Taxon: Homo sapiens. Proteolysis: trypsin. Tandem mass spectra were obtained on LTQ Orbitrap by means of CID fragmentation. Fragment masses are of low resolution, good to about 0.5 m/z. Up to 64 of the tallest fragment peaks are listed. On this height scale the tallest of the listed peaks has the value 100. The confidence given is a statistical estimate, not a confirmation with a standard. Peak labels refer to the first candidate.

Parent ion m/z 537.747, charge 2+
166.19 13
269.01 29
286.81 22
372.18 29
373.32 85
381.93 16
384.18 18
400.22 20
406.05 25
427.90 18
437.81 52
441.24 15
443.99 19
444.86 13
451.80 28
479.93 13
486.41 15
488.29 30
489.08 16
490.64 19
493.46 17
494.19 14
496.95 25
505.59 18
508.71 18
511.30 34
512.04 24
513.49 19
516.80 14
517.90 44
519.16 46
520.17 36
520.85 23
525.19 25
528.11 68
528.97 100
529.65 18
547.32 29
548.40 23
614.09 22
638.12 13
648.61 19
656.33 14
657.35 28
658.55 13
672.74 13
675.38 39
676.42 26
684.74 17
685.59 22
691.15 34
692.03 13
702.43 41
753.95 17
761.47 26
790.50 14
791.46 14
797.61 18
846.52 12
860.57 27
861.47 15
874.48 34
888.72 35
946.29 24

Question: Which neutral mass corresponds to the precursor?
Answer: In daltons, 1073.479, from (m/z − 1.00728) × 2.

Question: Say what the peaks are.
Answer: y3 or b4 400.22 | parent-H2O++ 528.97 | y4 547.32 | b6-H2O or y5-H2O 657.35 | y5 675.38 | b7 790.50 | y7 860.57 | y7 M+1 861.47

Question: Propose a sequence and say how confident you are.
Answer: ITQGQFDEH, 0.90

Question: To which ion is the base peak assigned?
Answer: Ion parent-H2O++ is the peak at m/z 528.97: the whole peptide after loss of water.

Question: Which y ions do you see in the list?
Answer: y4, y5 and y7.

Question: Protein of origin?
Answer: Creatine kinase S-type, mitochondrial (CKMT2, P17540), residues 150 to 158.